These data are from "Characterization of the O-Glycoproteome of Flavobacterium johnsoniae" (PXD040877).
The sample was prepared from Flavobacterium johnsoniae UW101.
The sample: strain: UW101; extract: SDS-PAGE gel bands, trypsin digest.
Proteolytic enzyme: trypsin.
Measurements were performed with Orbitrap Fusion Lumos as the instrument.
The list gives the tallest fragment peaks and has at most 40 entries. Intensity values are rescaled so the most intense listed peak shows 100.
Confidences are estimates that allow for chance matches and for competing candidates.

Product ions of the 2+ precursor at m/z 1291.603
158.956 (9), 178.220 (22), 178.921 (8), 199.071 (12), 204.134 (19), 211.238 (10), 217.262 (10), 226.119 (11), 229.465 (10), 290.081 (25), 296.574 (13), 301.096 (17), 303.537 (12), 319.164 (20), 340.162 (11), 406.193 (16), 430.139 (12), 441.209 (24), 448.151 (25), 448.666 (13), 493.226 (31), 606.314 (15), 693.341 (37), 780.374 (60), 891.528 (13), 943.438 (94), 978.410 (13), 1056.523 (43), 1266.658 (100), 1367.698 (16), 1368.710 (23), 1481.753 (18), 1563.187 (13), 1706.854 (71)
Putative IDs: {"GTC[+57.0215]EINSNPQNTPIIYSSLSSDGK": 0.99}
Mods: carbamidomethylation on C3 | Formula: C107H172N30O42S | Taxon: Flavobacterium johnsoniae | Residues whose order the peaks leave open: G1-E4, I5-N8, P9-Q10, P13-I14, G23-K24
Annotation:
y2	204.134
internal PQ	226.119
internal C[+57.0215]E	290.081
b3-H2O	301.096
y3	319.164
internal NPQ	340.162
y4	406.193
b4-H2O	430.139
internal PQNT	441.209
b4	448.151
y5	493.226
y6	606.314
y7	693.341
y8	780.374
y9	943.438
y10	1056.523
y12	1266.658
y13	1367.698
y13 13C	1368.710
y14	1481.753
y16	1706.854